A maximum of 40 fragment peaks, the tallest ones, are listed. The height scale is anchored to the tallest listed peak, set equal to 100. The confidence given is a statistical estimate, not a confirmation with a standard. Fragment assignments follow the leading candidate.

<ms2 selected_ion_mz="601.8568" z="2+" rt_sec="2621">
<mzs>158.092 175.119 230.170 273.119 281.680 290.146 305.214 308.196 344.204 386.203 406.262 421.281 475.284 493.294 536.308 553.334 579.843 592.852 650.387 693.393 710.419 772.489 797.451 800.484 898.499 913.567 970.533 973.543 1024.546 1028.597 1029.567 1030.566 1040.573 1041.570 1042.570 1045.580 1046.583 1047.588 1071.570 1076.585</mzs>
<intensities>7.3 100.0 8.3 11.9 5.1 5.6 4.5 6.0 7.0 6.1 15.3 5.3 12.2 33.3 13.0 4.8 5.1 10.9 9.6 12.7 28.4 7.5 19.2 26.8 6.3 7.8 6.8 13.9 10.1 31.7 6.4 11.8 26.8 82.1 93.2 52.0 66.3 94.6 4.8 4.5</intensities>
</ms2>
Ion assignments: y1 (175.119), y2 (290.146), y6 (710.419), y7 (797.451), b1 (406.262), b2 (493.294), b5 (800.484), b6 (913.567), b7 (1028.597), y1-NH3 (158.092), y2-NH3 (273.119), y3-NH3 (386.203), y6-NH3 (693.393), b2-H2O (475.284), a5 (772.489), prec-H2O++ (592.852), int(PPL) (308.196), int(PPLL) (421.281), int(PPLLD) (536.308), intact tag (305.214)
Assignment: (+304.21)-TSPPLLDR
Confidence: 0.99
Formula: C47[13C]7H92N12[15N]2O16; Calculated mass: 1201.6991 Da; Mass error: -0.1 ppm; Share of listed intensity explained: 41%; Backbone bonds with an ion: 5 of 7; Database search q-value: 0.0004; Organism: Homo sapiens; Order not shown by the fragments: P3-L5

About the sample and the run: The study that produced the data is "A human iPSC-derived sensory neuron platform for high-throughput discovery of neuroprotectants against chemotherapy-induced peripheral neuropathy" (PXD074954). The origin of the sample is Homo sapiens. Proteolysis: trypsin. Peptides were fragmented with HCD and the spectra were recorded on Orbitrap Ascend.